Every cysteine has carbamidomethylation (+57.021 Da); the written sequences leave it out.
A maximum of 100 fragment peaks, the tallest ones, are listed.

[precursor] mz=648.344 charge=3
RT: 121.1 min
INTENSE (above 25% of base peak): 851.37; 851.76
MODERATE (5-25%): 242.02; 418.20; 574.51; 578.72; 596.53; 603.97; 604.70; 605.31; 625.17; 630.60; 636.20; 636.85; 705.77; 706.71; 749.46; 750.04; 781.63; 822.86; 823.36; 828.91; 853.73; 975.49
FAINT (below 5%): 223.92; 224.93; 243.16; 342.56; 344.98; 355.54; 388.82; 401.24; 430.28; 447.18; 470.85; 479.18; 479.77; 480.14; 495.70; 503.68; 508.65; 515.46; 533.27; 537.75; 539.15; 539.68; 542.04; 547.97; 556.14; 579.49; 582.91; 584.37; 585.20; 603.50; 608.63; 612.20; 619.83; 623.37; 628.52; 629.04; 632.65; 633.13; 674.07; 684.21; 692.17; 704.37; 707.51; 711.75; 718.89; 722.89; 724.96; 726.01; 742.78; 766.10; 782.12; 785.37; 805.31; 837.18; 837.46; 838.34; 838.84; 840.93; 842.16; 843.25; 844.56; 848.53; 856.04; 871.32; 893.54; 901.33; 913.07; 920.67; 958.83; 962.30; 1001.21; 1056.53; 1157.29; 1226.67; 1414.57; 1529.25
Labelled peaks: y9 = 1056.53, y13++ = 705.77, y14++ = 749.46, y15++ = 823.36, y16++ = 851.37, b2 = 242.02
Ranked matches:
- LQGFSPASVCIVGTHTLR: 99%
Chemical formula: C85H139N25O25S | Theoretical neutral mass: 1942.0095 Da | Share of listed intensity explained: 26% | Bonds covered: 5 of 17 | Source protein: Exopolyphosphatase (ppx, P0AFL8) | Neutral mass: 1942.010 Da | Stretches of unproven order: L1-Q2, P6-V9, C10-R18

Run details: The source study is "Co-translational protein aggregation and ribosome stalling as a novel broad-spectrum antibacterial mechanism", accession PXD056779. The sample was prepared from Escherichia coli. Sample conditions: material: cells. Digested with trypsin. The measurements were made on LTQ Orbitrap Elite. Low-resolution MS/MS; allow 0.5 m/z on fragment masses.